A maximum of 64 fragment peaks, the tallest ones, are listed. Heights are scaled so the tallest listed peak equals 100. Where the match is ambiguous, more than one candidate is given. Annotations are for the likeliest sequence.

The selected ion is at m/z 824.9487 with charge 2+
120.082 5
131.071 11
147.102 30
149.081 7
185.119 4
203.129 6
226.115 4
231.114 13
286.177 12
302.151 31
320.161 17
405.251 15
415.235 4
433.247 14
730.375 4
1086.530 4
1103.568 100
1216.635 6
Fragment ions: y8 = 1103.568, y9 +I = 1216.635, b3 +FTA = 320.161, b4 +L = 433.247, y8-NH3 = 1086.530, b2-H2O = 231.114, b3-H2O = 302.151, b4-H2O = 415.235, a4 = 405.251, TAL internal = 286.177, immonium F = 120.082
Best hit: FTALIPQFLQWER
Probability correct: 90%
Alternatives: n/a
Modifications: none
Elemental formula: C80H117N19O19
Source protein: PD-(D/E)XK endonuclease-like domain-containing protein (BruAb1_2077, Q57AF8)
Measured neutral mass: 1647.883 Da

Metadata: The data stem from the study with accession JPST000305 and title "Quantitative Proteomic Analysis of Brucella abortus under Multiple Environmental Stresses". The sample material stems from Brucella abortus. The sample: strain: 104-M; material: cells. Digestion was done with trypsin. Acquisition instrument: Q Exactive.